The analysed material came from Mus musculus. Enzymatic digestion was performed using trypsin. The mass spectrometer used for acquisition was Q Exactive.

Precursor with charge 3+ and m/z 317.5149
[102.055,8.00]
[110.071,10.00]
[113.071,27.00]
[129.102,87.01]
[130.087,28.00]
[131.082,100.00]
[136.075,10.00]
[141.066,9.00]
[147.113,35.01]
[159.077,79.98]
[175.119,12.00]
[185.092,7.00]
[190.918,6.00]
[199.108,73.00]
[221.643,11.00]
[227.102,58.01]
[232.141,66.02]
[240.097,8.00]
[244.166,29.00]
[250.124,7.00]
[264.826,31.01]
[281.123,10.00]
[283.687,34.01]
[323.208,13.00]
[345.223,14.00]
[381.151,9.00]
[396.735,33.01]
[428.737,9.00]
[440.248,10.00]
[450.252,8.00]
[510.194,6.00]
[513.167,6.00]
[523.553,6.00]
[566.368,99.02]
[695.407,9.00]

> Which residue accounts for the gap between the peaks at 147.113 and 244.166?
The spacing comes out at 97.053. That corresponds to proline (P), residue mass 97.053.

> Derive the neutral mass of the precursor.
949.523 Da, found by subtracting 1.00728 from the m/z and multiplying the difference by 3.

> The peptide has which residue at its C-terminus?
Lysine, K.

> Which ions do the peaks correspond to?
- y1, 147.113
- y2, 244.166
- y5, 566.368
- y5^2, 283.687
- y6, 695.407
- y7^2, 396.735
- y7^3, 264.826
- y8^2, 440.248
- b2, 159.077
- y1-H2O, 129.102
- y1-NH3, 130.087
- b2-H2O, 141.066
- a2, 131.082
- int(SP), 185.092
- int(PE-CO), 199.108
- int(PE), 227.102
- int(PPK), 323.208
- immonium E, 102.055

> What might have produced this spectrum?
ASPEPPKPK, 0.98